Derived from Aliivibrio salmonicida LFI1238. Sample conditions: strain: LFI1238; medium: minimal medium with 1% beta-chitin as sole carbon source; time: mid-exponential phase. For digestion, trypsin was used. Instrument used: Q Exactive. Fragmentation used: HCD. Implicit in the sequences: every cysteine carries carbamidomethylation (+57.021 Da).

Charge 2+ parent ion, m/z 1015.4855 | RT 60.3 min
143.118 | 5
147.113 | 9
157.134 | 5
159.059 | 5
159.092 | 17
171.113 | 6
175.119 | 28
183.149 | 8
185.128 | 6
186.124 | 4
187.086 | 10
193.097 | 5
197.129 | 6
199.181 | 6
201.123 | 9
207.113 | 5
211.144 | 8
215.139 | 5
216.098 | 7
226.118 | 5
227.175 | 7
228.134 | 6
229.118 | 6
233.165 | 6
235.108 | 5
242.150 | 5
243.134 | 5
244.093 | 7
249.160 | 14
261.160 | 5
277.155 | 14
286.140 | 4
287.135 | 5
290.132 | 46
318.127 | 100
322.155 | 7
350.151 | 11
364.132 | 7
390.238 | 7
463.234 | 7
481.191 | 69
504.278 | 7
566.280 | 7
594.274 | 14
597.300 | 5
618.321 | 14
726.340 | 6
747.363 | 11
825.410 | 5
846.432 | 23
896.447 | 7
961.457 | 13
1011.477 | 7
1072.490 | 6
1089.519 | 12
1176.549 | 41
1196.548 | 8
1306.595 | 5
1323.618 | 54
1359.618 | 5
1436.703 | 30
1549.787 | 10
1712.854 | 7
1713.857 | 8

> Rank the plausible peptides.
MWYIIFSQDVENSLER
Reliability: 0.99

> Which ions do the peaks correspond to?
159.09 -> Imm-W | 175.12 -> y1 | 199.18 -> internal-II-CO | 201.12 -> internal-SL | 207.11 -> internal-FS-CO | 215.14 -> internal-LE-CO | 216.10 -> internal-SQ | 227.18 -> internal-II | 229.12 -> internal-VE | 233.17 -> internal-IF-CO | 235.11 -> internal-FS | 243.13 -> internal-LE | 244.09 -> internal-QD | 249.16 -> internal-YI-CO | 261.16 -> internal-IF | 277.16 -> internal-YI | 287.14 -> y2-NH3 | 290.13 -> a2 | 318.13 -> b2 | 322.16 -> internal-WY-CO | 350.15 -> internal-WY | 390.24 -> internal-YII | 463.23 -> internal-WYI | 481.19 -> b3 | 504.28 -> y4 | 566.28 -> a4 | 594.27 -> b4 | 618.32 -> y5 | 747.36 -> y6 | 846.43 -> y7 | 961.46 -> y8 | 1072.49 -> y9-NH3 | 1089.52 -> y9 | 1176.55 -> y10 | 1306.60 -> y11-NH3 | 1323.62 -> y11 | 1436.70 -> y12 | 1549.79 -> y13 | 1712.85 -> y14 | 1713.86 -> y14+i

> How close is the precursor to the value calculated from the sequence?
Calculation gives m/z 1015.4880, hence an error of -2.5 ppm.

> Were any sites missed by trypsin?
Missed sites: 0.

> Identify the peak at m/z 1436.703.
The peak at m/z 1436.703 belongs to y12, i.e. the last 12 residues (IFSQDVENSLER), charge 1+.

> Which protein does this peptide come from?
YCII-related domain-containing protein (VSAL_I1145, B6EJ99), residues 1 to 16.